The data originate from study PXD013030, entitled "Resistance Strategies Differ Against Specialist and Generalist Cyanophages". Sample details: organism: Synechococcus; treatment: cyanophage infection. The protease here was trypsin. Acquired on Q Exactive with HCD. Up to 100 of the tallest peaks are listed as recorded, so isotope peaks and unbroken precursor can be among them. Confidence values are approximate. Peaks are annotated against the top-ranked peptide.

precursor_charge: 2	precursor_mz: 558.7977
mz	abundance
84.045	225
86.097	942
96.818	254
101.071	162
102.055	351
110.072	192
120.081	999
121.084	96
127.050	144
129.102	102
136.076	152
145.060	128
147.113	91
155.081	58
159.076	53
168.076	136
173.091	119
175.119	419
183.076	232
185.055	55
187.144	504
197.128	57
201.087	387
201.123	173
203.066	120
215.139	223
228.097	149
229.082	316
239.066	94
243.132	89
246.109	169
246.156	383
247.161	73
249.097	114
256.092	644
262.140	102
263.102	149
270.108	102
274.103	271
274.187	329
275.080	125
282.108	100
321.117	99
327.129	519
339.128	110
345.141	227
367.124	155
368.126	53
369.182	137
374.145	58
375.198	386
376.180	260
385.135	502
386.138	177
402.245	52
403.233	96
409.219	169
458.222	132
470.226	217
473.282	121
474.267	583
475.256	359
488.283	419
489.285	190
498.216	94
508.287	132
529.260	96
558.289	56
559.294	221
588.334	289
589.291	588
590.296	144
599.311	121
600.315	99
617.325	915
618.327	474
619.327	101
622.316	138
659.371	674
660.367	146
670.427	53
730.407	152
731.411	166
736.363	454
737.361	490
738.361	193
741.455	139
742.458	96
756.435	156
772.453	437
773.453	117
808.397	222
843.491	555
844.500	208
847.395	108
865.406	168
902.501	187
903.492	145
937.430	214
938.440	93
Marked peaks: y1 = 147.113; y2 = 262.140; y3 = 376.180; y4 = 475.256; y5 = 588.334; y6 = 659.371; y7 = 772.453; y8 = 843.491; b2 = 274.103; b3 = 345.141; b4 = 458.222; b5 = 529.260; y1-H2O = 129.102; b2-H2O = 256.092; b3-H2O = 327.129; a1 = 145.060; a2 = 246.109; imm. L/I = 86.097; y7 13C = 773.453; y8 13C = 844.500
Assignment: (cam)-DTALAIVNDK - 60%; or D(cam)TALAIVNDK - 10%
Same sequence; the site is what is uncertain.
Observed mass: 1115.581 Da